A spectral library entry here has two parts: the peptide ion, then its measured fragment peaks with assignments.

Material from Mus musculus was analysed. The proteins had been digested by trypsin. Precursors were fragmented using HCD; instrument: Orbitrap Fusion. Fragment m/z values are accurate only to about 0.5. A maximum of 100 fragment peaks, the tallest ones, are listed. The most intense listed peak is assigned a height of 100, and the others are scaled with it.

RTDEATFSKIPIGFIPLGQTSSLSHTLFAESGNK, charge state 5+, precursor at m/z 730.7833
120.19/11 imm F | 129.10/14 a1 or y1-H2O | 147.15/6 y1 | 183.10/43 | 184.11/7 | 185.12/7
200.09/15 | 201.12/6 | 211.10/21 | 212.16/6 | 213.18/8 | 268.14/12
318.11/7 y3 | 323.96/6 | 356.19/5 b3-NH3 | 373.18/8 b3 | 387.26/9 y4-H2O | 396.21/9
405.20/12 y4 | 407.31/4 | 415.22/16 | 416.24/6 | 476.26/4 | 495.44/5
528.35/7 | 534.35/10 y5 | 552.51/8 y10(2+) | 555.48/8 | 573.30/9 b5 | 575.52/16 b10(2+)
646.49/12 | 652.90/40 | 659.01/77 y19(3+) | 660.15/12 | 674.40/14 b6 | 680.70/10 b12(2+)
709.14/42 b13(2+) | 726.23/18 | 768.67/32 | 782.62/93 b14(2+) | 783.57/23 | 821.40/21 b7
825.40/25 | 839.20/39 b15(2+) | 839.99/18 | 882.69/50 y17(2+) | 883.62/16 | 908.41/33 b8
939.69/16 | 978.73/20 y19-H2O(2+) | 979.65/18 | 987.80/100 y19(2+) | 988.65/46 | 1000.72/10
1008.37/11 | 1036.61/7 | 1054.31/11 | 1059.69/7 | 1073.75/7 | 1103.61/8 y10
1104.59/6 y10 13C | 1149.61/18 b10 | 1150.66/8 b10 13C | 1190.59/8 y11 | 1191.59/9 | 1206.69/3
1212.76/3 | 1218.64/3 a11 | 1247.93/4 | 1262.74/3 | 1263.69/4 | 1303.84/3 y12
1325.73/3 | 1353.72/6 | 1354.69/5 | 1355.65/2 | 1390.78/4 y13 | 1440.76/1
1466.81/2
ID confidence: secure

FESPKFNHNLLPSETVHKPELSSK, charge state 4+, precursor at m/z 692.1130
120.21/7 | 129.14/21 y1-H2O | 130.15/8 | 147.11/12 y1 | 159.05/8 | 183.14/5
201.06/7 | 228.20/6 | 234.18/6 y2 | 249.15/29 a2 | 266.20/8 | 277.15/25 b2
304.09/5 y3-NH3 | 314.13/9 | 321.22/5 y3 | 341.29/5 | 359.18/5 | 364.21/11 b3
404.89/12 | 413.46/10 | 463.30/10 y8(2+) | 469.90/9 | 494.46/11 b8(2+) | 499.31/11
526.44/11 | 551.49/40 b9(2+) | 591.32/12 | 593.62/12 | 598.54/17 | 599.58/14
660.43/32 y6 | 664.50/26 b11(2+) | 686.43/22 | 688.09/28 | 711.48/16 | 720.08/100 y13(2+)
721.01/20 | 772.61/16 | 776.67/28 y14(2+) | 788.49/15 y7 | 801.79/27 y21(3+) | 825.14/20
830.71/57 y22(3+) | 833.19/17 y15(2+) | 848.44/20 | 880.35/20 | 904.16/10 | 905.00/10
905.69/12 | 908.20/20 | 925.53/13 y8 | 937.41/18 | 1004.42/6 | 1006.43/4
1015.71/4 y18(2+) | 1023.42/5 | 1051.57/4 | 1056.75/5 | 1108.58/4 y10-NH3 | 1118.67/2
1119.75/4 | 1125.74/2 y10 | 1130.86/2 | 1174.60/2 | 1205.56/1 | 1206.64/2
1254.61/1 y11 | 1267.64/1 | 1269.63/1 | 1292.47/2 | 1310.58/1 | 1311.71/1
1324.71/2 | 1327.72/4 b11 | 1328.65/4 b11 13C | 1341.57/2 y12 | 1420.77/1 | 1438.82/5 y13
1439.75/3 y13 13C | 1477.77/1
ID confidence: secure

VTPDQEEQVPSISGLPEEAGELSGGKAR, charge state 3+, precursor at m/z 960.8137
128.10/3 | 167.09/2 | 173.13/6 a2 | 175.15/2 y1 | 185.09/3 | 199.21/2
201.14/6 b2 | 213.11/3 | 227.15/3 | 230.12/2 | 258.14/2 | 280.23/2 b3-H2O
341.14/8 | 356.17/5 | 357.24/2 | 369.18/2 | 385.25/3 a4 | 387.17/2
406.28/2 | 424.22/4 | 442.27/3 | 470.25/8 y5-H2O | 471.26/2 | 488.36/3 y5
527.38/5 | 537.41/5 | 553.28/3 | 555.33/7 | 575.34/7 y6 | 599.23/7
600.17/2 | 642.14/3 | 650.83/25 y13(2+) | 651.47/26 | 652.45/3 | 688.45/5 y7
707.57/3 y14(2+) | 727.35/11 y15-NH3(2+) or y15-H2O(2+) | 728.33/4 | 736.25/3 | 779.63/10 y16(2+) | 789.69/3
826.38/23 | 827.37/9 | 874.54/11 y9 | 875.59/5 y9 13C | 888.60/7 | 894.54/55 y26(3+)
928.24/100 y19(2+) | 929.14/28 | 945.60/8 y10 | 977.76/17 y20(2+) | 1008.54/4 b9-H2O | 1026.49/12 b9
1027.53/5 b9 13C | 1033.43/4 | 1041.77/8 y21(2+) | 1074.58/5 y11 | 1106.37/10 y22(2+) | 1107.15/2
1123.63/2 b10 | 1170.88/7 | 1171.65/4 | 1192.27/2 | 1203.62/4 y12 | 1234.95/5
1267.60/4 | 1268.66/3 | 1283.68/3 | 1292.39/3 y25(2+) | 1300.65/40 y13 | 1301.66/27 y13 13C
1302.69/10 | 1341.02/13 y26(2+) | 1341.78/6 | 1380.70/3 | 1470.87/2 y15 | 1471.80/1 y15 13C
ID confidence: secure

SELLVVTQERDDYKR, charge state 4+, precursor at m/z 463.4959
129.12/36 | 171.13/20 | 175.15/28 y1 | 185.20/18 | 189.12/39 a2 | 199.20/33 b2-H2O
201.17/13 | 213.17/9 | 217.14/41 b2 | 227.18/18 | 233.80/17 y3(2+) | 251.14/16
326.37/7 | 330.21/16 b3 | 338.38/9 | 350.93/8 | 375.33/6 | 383.25/10
431.29/11 | 432.22/7 | 435.74/15 b8(2+) | 466.34/17 y3 | 488.40/12 | 530.51/30
546.49/12 y8-H2O(2+) | 555.49/14 y8(2+) | 580.55/8 | 581.35/9 y4 | 595.46/16 | 606.06/74 y9(2+)
606.99/20 | 637.64/10 | 646.49/9 y10-H2O(2+) | 655.59/100 y10(2+) | 656.47/27 | 700.47/31
701.52/15 | 705.14/89 y11(2+) | 706.01/29 | 761.66/20 y12(2+) | 762.54/8 | 801.61/1
804.48/1 | 828.50/2 | 829.44/2 | 844.40/6 | 845.45/3 | 904.51/1
916.45/2 | 943.47/6 | 944.50/4 | 964.44/2 | 972.61/2 | 1036.54/3
1037.55/2 | 1056.61/2 | 1057.56/1 | 1059.58/1 | 1060.54/1 | 1135.58/3
1136.55/2 | 1137.56/1 | 1234.68/3 | 1235.59/1
ID confidence: secure

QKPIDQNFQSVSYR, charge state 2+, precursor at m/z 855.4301
129.11/31 | 130.10/2 | 136.13/2 imm Y | 147.06/2 | 175.11/9 y1 | 183.19/12
211.19/4 | 222.20/7 | 239.18/52 b2-H2O | 240.15/36 | 241.16/3 | 276.16/3
326.22/5 a3 | 337.29/2 b3-NH3 | 338.21/2 y2 | 341.25/2 | 355.20/2 | 369.16/2
422.32/3 | 425.25/12 y3 | 426.17/4 y3 13C | 450.29/7 b4-NH3 | 454.31/3 | 483.38/2
524.26/3 y4 | 564.36/5 b5-H2O | 565.36/7 b5-NH3 | 568.37/3 | 570.30/3 | 582.37/3 b5
611.48/11 y5 | 612.47/4 y5 13C | 636.02/3 | 656.44/3 | 672.43/2 | 698.46/3
718.69/6 | 727.54/57 y12(2+) | 728.35/4 | 739.49/12 y6 | 783.33/4 | 791.63/11 y13(2+)
823.19/15 | 837.62/17 | 846.72/100 prec-H2O(2+) | 847.49/34 | 907.92/4 | 926.22/4
936.86/3 | 972.56/16 | 976.71/3 | 999.57/3 | 1000.56/17 y8 | 1001.47/7 y8 13C
1027.22/2 | 1030.56/3 | 1082.65/3 b9-NH3 | 1087.42/2 | 1111.62/5 y9-NH3 | 1125.85/3
1128.62/26 y9 | 1129.62/9 y9 13C | 1131.45/3 | 1161.73/2 | 1207.78/2 | 1226.55/3 y10-NH3
1227.51/1 y10-NH3 13C | 1243.60/26 y10 | 1244.58/12 y10 13C | 1257.70/2 | 1355.66/1 | 1356.69/5 y11
1357.67/2 y11 13C | 1366.52/1 | 1367.53/2 | 1370.58/2 | 1435.71/1 y12-H2O | 1453.77/44 y12
1454.77/25 y12 13C
ID confidence: secure